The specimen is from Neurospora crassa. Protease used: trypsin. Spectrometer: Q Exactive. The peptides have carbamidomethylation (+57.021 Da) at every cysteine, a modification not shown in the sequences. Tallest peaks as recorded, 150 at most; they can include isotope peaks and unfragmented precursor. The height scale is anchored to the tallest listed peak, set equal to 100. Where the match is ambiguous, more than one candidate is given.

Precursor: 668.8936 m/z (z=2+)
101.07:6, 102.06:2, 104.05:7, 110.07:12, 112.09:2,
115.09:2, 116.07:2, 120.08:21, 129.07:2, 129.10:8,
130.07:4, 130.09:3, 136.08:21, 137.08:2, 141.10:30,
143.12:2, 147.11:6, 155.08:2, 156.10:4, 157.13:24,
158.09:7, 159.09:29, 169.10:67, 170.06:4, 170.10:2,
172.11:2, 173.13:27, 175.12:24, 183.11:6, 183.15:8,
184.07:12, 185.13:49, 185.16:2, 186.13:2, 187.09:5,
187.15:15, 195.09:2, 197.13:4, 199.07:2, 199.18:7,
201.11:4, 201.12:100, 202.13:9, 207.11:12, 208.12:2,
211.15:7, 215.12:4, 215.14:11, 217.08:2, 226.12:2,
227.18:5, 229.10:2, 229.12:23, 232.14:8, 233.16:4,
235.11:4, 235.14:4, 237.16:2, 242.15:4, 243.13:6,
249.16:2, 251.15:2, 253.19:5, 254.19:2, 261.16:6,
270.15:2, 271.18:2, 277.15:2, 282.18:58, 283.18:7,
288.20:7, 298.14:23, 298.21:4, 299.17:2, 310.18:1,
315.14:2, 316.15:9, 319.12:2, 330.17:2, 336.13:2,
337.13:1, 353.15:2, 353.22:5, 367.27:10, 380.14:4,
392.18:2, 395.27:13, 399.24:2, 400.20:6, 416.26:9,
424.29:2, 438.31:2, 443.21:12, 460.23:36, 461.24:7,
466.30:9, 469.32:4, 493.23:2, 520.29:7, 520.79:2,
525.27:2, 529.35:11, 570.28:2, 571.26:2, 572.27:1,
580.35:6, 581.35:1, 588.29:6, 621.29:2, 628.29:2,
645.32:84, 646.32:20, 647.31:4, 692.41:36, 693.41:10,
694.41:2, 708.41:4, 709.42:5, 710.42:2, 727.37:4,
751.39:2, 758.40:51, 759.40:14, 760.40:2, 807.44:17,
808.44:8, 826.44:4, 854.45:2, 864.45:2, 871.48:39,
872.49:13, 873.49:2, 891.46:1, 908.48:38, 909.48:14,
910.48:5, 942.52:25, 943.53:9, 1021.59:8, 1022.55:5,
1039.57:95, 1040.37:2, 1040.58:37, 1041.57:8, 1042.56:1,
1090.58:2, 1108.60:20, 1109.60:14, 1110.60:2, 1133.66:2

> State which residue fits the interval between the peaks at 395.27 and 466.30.
The gap equals 71.03 and corresponds to alanine (A), which has a residue mass of 71.04.

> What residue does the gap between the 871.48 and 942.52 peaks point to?
Taking the difference yields 71.04, in agreement with alanine (A), residue mass 71.04.

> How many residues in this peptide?
13 residues in total.

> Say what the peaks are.
175.12: y1, 232.14: y2, 460.23: y4, 588.29: y5, 645.32: y6, 758.40: y7, 871.48: y8, 942.52: y9, 1039.57: y10, 520.29: y10^2, 185.13: b2, 298.21: b3, 395.27: b4, 466.30: b5, 158.09: y1-17, 215.12: y2-17, 443.21: y4-17, 571.26: y5-17, 628.29: y6-17, 854.45: y8-17, 1022.55: y10-17, 157.13: a2, 367.27: a4, 438.31: a5, 282.18: AIP internal, 299.17: LGQ internal, 353.22: AIPA internal, 580.35: PALLGQ internal, 101.07: imm(Q), 104.05: imm(M), 112.09: imm(R-17), 186.13: b2 isotope, 283.18: AIP internal isotope, 461.24: y4 isotope, 520.79: y10^2 isotope, 572.27: y5-17 isotope, 581.35: PALLGQ internal isotope, 646.32: y6 isotope, 759.40: y7 isotope, 872.49: y8 isotope, 873.49: y8 2nd isotope, 943.53: y9 isotope, 1040.58: y10 isotope, 1041.57: y10 2nd isotope

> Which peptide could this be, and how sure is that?
LAIPALLGQPMGR
Est. probability: 0.99

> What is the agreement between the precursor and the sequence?
With a calculated m/z of 668.8921, the error comes to +2.2 ppm.

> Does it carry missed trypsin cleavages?
Missed cleavages: none.

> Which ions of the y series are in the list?
y1, y2, y4, y5, y6, y7, y8, y9 and y10.

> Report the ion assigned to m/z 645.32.
m/z 645.32 is y6: the last 6 residues (GQPMGR), charge 1+.